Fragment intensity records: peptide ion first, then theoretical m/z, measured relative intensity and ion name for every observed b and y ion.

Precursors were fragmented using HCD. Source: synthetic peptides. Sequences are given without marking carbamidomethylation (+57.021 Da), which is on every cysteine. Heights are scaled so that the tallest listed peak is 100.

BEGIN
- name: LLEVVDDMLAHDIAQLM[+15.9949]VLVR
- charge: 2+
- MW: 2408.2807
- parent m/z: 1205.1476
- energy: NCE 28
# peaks
175.119=7 = y1
356.218=7 = b3
1173.666=100 = y10
1310.725=7 = y11
END

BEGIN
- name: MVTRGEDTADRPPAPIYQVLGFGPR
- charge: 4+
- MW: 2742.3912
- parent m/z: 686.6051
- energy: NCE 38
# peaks
175.119=27 = y1
231.116=8 = b2
267.145=4 = y5²⁺
272.172=9 = y2
329.193=17 = y3
476.262=20 = y4
488.265=5 = b4
533.283=100 = y5
616.788=18 = b11²⁺
646.367=89 = y6
674.329=5 = b6
745.436=41 = y7
749.359=94 = b14²⁺
789.356=28 = b7
797.886=10 = b15²⁺
838.435=5 = y23³⁺
854.428=61 = b16²⁺
871.458=4 = y24³⁺
873.494=24 = y8
891.986=3 = y16²⁺
935.959=24 = b17²⁺
999.989=27 = b18²⁺
1036.557=20 = y9
1049.523=5 = b19²⁺
1076.468=14 = b10
1232.569=4 = b11
END

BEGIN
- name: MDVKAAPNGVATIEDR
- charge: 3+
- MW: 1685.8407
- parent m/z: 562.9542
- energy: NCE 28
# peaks
175.119=14 = y1
247.075=11 = b2
266.640=2 = y4²⁺
290.146=9 = y2
317.164=5 = y5²⁺
346.143=2 = b3
352.682=4 = y6²⁺
357.186=2 = b7²⁺
419.188=25 = y3
442.718=14 = b9²⁺
474.238=4 = b4
492.253=5 = b10²⁺
527.771=5 = b11²⁺
532.273=34 = y4
536.275=12 = y10²⁺
545.275=12 = b5
616.312=23 = b6
633.320=64 = y5
671.360=4 = y13²⁺
704.357=100 = y6
720.894=4 = y14²⁺
778.407=4 = y15²⁺
803.426=5 = y7
827.408=2 = b8
860.447=7 = y8
884.429=30 = b9
983.498=4 = b10
1054.535=2 = b11
END

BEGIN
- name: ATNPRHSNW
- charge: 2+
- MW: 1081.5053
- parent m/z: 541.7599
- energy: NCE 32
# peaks
173.092=24 = b2
205.097=15 = y1
319.140=16 = y2
398.696=16 = y6²⁺
439.715=42 = b8²⁺
455.718=26 = y7²⁺
506.241=26 = y8²⁺
540.289=22 = b5
677.348=25 = b6
764.380=16 = b7
796.385=100 = y6
878.423=29 = b8
910.428=50 = y7
END

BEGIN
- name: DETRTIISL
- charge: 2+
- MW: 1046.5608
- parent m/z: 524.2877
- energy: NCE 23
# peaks
132.102=15 = y1
219.134=79 = y2
245.077=5 = b2
332.218=8 = y3
358.682=4 = b6²⁺
415.224=6 = b7²⁺
458.740=14 = b8²⁺
502.226=2 = b4
603.273=2 = b5
702.451=1 = y6
716.357=32 = b6
803.499=8 = y7
829.441=100 = b7
916.473=28 = b8
END

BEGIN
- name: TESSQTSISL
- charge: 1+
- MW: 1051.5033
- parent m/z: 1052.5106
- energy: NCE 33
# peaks
219.134=14 = y2
231.098=100 = b2
318.130=56 = b3
332.218=4 = y3
405.162=19 = b4
520.298=4 = y5
533.220=42 = b5
634.268=24 = b6
721.300=12 = b7
834.384=3 = b8
END

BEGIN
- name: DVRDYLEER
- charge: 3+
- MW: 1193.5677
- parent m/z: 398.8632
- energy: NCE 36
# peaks
175.119=56 = y1
215.103=5 = b2
243.619=3 = b4²⁺
304.162=63 = y2
371.204=34 = b3
433.204=94 = y3
486.231=100 = b4
490.743=10 = y7²⁺
540.278=1 = y8²⁺
546.288=19 = y4
649.294=42 = b5
709.352=3 = y5
762.378=3 = b6
824.378=3 = y6
END